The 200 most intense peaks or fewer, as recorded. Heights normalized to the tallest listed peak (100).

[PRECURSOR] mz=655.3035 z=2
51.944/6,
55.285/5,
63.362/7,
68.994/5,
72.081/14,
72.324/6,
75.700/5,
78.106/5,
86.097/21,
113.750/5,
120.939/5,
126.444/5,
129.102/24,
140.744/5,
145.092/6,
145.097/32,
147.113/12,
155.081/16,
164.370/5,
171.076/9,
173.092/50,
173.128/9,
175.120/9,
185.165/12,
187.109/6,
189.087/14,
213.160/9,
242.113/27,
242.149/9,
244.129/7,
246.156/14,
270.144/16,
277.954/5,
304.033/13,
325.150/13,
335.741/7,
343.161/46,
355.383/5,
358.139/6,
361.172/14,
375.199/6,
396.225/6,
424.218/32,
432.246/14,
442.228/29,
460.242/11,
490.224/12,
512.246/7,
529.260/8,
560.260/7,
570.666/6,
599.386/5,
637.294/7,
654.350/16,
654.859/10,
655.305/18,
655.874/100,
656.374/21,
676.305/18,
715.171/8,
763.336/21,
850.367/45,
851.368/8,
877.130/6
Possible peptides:
1) ATSTVSSWDEAR (0.99)
Mods: none | Elemental formula: C54H84N16O22 | Calculated monoisotopic mass: 1308.5946 Da | Precursor mass error: -1.6 ppm | Protein's organism: Cryptococcus neoformans
Peak labels:
m/z 72.08: immonium V
m/z 145.10: a_2
m/z 155.08: b_2-H2O
m/z 171.08: TS-H2O internal
m/z 173.09: b_2
m/z 175.12: y_1
m/z 187.11: VS internal
m/z 189.09: TS internal
m/z 242.11: b_3-H2O
m/z 246.16: y_2
m/z 343.16: b_4-H2O
m/z 361.17: b_4
m/z 375.20: y_3
m/z 432.25: a_5
m/z 442.23: b_5-H2O
m/z 460.24: b_5
m/z 490.22: y_4
m/z 529.26: b_6-H2O
m/z 560.26: y_10-H2O^2
m/z 655.31: p^2
m/z 676.31: y_5
m/z 763.34: y_6
m/z 850.37: y_7
m/z 851.37: y_7+i

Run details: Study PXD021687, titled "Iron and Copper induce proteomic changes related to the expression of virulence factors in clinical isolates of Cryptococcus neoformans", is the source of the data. The specimen is from Cryptococcus neoformans VNI. Experimental condition: strain: clinical isolate 2807 (VNI); material: cytoplasmic protein extract of yeast cells; medium: minimal medium. Digestion enzyme: trypsin. Instrument for these spectra: Q Exactive HF.